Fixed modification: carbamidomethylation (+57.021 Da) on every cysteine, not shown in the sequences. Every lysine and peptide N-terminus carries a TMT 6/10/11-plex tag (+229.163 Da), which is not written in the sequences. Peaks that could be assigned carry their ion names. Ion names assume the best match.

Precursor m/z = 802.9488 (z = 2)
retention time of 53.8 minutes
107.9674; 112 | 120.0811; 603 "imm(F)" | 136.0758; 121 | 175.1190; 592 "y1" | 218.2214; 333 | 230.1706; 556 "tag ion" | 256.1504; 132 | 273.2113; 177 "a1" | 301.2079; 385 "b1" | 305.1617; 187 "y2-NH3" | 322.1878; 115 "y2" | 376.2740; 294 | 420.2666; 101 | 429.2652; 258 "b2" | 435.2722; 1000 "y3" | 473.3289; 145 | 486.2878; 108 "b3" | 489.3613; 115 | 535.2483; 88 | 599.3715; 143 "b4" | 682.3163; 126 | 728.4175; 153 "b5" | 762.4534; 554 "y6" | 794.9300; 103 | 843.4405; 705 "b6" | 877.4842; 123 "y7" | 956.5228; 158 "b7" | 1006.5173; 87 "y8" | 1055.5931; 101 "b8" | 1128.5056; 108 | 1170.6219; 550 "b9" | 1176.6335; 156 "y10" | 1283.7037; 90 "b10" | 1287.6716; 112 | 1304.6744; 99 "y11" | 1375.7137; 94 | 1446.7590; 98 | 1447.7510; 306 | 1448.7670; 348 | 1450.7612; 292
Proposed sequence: AQGLEDLVDIFR [very strong]
Modified residues: only the fixed ones
Theoretical neutral mass: 1603.8773 Da
Mass error: +3.6 ppm
Cleavages seen: 11 of 11
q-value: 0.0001
Precursor neutral mass: 1603.883 Da

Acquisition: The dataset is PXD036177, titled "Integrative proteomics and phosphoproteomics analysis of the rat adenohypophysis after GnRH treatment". Sample origin: Rattus norvegicus. Recorded for this sample: material: adenohypophysis; multiplexed conditions: negative control and GnRH (gonadorelin) treated. The proteins underwent trypsin digestion. Instrument used: Q Exactive HF. Fragmentation used: HCD.